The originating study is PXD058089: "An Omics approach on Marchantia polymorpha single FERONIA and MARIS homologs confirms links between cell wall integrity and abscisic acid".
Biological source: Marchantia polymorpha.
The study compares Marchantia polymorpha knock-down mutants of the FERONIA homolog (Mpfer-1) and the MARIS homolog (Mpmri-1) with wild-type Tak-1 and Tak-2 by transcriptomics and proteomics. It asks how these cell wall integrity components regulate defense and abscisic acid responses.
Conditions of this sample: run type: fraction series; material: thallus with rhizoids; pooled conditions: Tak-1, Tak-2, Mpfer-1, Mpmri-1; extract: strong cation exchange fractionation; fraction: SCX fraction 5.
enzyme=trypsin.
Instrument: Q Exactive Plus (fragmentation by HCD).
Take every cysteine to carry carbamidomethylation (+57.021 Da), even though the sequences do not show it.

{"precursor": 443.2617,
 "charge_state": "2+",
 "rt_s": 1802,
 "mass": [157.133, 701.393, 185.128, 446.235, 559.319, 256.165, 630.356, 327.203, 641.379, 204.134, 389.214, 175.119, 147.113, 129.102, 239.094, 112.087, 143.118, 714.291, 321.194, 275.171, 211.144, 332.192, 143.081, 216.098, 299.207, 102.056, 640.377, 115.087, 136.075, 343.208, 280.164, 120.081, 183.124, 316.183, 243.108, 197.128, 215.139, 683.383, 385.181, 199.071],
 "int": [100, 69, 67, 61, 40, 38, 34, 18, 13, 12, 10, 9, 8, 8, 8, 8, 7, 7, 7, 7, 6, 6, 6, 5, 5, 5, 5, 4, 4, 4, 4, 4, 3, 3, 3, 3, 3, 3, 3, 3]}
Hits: {"ALAAIGGGAGK": 0.99}
Mods: none
Molecular formula: C38H68N12O12
Theoretical neutral mass: 884.5080 Da
Matched intensity: 82%
Cleavages seen: 9 of 10
Order not shown by the fragments: A1-L2
Labelled peaks: 147.113 [y1] | 204.134 [y2] | 275.171 [y3] | 332.192 [y4] | 389.214 [y5] | 446.235 [y6] | 559.319 [y7] | 280.164 [y7++] | 630.356 [y8] | 701.393 [y9] | 185.128 [b2] | 256.165 [b3] | 327.203 [b4] | 129.102 [y1-H2O] | 157.133 [a2] | 299.207 [a4] | 115.087 [AA-CO internal] | 143.081 [AA internal] | 243.108 [GGGA internal]